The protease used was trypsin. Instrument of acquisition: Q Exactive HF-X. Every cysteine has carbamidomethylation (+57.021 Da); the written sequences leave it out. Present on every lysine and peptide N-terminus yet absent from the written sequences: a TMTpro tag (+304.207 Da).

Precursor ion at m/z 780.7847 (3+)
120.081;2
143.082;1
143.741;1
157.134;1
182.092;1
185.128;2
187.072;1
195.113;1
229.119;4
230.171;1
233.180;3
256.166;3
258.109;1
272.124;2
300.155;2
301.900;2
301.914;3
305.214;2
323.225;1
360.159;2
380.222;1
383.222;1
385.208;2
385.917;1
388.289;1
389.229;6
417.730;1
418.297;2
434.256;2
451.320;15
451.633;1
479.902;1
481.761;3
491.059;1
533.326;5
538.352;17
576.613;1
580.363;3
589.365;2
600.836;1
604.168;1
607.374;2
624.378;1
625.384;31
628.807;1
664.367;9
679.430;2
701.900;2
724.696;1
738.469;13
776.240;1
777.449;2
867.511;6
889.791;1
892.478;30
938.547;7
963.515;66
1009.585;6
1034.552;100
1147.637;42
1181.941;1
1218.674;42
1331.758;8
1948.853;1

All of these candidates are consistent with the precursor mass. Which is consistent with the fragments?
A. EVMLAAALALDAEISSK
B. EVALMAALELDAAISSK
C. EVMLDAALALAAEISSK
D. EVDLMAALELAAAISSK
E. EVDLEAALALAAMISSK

Chosen: C (EVMLDAALALAAEISSK). b and y ions that find a matching peak: 10 for A, 6 for B, 17 for C, 10 for D and 6 for E.

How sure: 0.99
Peak labels: 451.320 y1, 538.352 y2, 625.384 y3, 738.469 y4, 867.511 y5, 938.547 y6, 1009.585 y7, 434.256 b1, 533.326 b2, 664.367 b3, 777.449 b4, 892.478 b5, 963.515 b6, 1034.552 b7, 1147.637 b8, 1218.674 b9, 1331.758 b10, 607.374 y3-18, 143.082 AA internal, 157.134 AL-28 internal, 185.128 AL internal, 187.072 DA internal, 229.119 LD internal, 256.166 AAL internal, 258.109 DAA internal, 272.124 AAE internal, 300.155 LDA internal, 360.159 MLD internal, 385.208 LAAE internal, 305.214 whole tag